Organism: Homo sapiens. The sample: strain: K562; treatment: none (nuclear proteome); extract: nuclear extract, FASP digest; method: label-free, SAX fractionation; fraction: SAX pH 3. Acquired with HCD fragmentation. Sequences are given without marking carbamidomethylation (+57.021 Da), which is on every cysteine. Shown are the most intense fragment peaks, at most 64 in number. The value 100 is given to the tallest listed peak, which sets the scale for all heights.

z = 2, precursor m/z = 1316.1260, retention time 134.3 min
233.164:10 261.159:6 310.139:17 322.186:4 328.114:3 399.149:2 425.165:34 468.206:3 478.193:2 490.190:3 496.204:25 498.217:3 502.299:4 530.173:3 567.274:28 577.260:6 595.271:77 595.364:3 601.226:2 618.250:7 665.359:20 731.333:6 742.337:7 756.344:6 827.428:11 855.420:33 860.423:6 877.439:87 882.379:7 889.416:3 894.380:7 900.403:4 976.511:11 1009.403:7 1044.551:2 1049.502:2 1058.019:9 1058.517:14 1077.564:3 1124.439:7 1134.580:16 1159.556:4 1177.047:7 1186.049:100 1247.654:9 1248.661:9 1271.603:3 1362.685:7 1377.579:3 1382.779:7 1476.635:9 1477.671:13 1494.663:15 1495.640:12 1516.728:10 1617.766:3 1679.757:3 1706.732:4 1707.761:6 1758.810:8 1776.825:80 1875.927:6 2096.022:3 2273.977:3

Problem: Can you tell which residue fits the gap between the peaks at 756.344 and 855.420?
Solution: The separation is 99.076, consistent with valine (V) at residue mass 99.068.

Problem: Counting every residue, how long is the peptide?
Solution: The peptide has 24 residues.

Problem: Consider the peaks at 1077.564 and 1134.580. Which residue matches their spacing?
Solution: Observed difference: 57.016. Matching residue: glycine (G). Residue mass: 57.021.

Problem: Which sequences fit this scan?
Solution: FLPPDDAVPSDDDLGTVPDYNQLK (prob. 99%)

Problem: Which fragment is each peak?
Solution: 233.164 -> a2, 261.159 -> b2, 310.139 -> internal PPD, 328.114 -> internal PDD, 399.149 -> internal PDDA, 425.165 -> internal PPDD, 490.190 -> internal PDYN, 496.204 -> internal PPDDA, 498.217 -> internal PDDAV, 502.299 -> y4, 530.173 -> internal PSDDD, 595.271 -> internal PPDDAV, 618.250 -> internal PDYNQ, 665.359 -> y5, 731.333 -> internal PDYNQL, 756.344 -> b7, 827.428 -> a8, 855.420 -> b8, 860.423 -> y7-NH3, 877.439 -> y7, 976.511 -> y8, 1077.564 -> y9, 1134.580 -> y10, 1177.047 -> y22-H2O++, 1186.049 -> y22++, 1247.654 -> y11, 1248.661 -> y11 isotope, 1362.685 -> y12, 1679.757 -> y15, 1758.810 -> y16-H2O, 1776.825 -> y16, 1875.927 -> y17

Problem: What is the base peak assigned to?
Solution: m/z 1186.049 is due to y22++, that is, the last 22 residues (PPDDAVPSDDDLGTVPDYNQLK), charge 2+.